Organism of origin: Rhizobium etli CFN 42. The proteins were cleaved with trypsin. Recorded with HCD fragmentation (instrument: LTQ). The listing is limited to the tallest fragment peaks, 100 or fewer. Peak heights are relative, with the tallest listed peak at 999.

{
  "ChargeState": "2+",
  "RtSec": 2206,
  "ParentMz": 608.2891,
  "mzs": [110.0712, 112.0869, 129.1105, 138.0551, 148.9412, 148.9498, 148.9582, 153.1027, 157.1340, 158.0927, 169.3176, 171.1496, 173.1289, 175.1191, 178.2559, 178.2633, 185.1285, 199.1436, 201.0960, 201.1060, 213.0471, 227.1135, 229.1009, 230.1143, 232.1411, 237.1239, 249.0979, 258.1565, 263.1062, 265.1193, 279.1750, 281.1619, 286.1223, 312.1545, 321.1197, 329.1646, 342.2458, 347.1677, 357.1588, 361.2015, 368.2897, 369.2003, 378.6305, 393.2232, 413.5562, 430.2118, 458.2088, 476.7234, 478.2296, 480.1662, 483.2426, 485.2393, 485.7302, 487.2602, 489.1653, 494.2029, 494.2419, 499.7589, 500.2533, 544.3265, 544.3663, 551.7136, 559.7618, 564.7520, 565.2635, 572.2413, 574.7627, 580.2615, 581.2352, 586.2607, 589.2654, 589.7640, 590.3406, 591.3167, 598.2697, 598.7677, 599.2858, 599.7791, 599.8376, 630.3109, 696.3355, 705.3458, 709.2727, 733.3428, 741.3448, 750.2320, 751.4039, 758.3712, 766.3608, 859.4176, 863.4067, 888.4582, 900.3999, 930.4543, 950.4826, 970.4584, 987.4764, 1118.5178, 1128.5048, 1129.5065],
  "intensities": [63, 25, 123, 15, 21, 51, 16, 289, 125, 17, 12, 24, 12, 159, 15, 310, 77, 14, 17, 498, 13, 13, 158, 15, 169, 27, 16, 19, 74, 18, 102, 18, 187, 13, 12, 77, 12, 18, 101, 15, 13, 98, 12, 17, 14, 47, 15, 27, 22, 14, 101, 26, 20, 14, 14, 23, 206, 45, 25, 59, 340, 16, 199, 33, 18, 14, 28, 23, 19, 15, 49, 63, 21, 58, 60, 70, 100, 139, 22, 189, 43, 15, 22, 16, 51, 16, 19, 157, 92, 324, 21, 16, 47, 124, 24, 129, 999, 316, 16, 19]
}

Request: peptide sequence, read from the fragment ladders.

With a charge of 2+, the precursor at m/z 608.2891 amounts to 1214.564 Da as a neutral molecule.

Take water plus a proton (19.018) as the start and read the y series from the C-terminus:
y1 175.1191: +156.1013 = R
y2 232.1411: +57.0220 = G
y3 369.2003: +137.0592 = H
y4 483.2426: +114.0423 = N
y5 630.3109: +147.0683 = F
y6 758.3712: +128.0603 = Q
y7 859.4176: +101.0464 = T
y8 930.4543: +71.0367 = A
y9 987.4764: +57.0221 = G
y10 1118.5178: +131.0414 = M
Beyond the last y ion, up to the whole peptide (MH+): 97.05 = P

Starting from a proton (1.007), the b series reads from the N-terminus:
b2 229.1009: +228.0936 = maybe D + L/I, or E + V, or M + P, or N + N; order not shown
b3 286.1223: +57.0214 = G
b4 357.1588: +71.0365 = A
b5 458.2088: +101.0500 = T
b6 586.2607: +128.0519 = Q

PMGATQFNHGR is the matched peptide, and its calculated mass is 1214.561 Da.

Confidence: 99%
Interpreted peaks:
110.0712 imm H
112.0869 imm R-NH3
158.0927 y1-NH3
175.1191 y1
201.1060 a2
229.1009 b2
230.1143 internal TQ
232.1411 y2
286.1223 b3
329.1646 a4
357.1588 b4
369.2003 y3
430.2118 y7²⁺
458.2088 b5
483.2426 y4
485.2393 y9-H2O²⁺
485.7302 y9-NH3²⁺
494.2419 y9²⁺
559.7618 y10²⁺
586.2607 b6
599.2858 p-H2O²⁺
599.7791 p-NH3²⁺
630.3109 y5
741.3448 y6-NH3
758.3712 y6
859.4176 y7
930.4543 y8
970.4584 y9-NH3
987.4764 y9
1118.5178 y10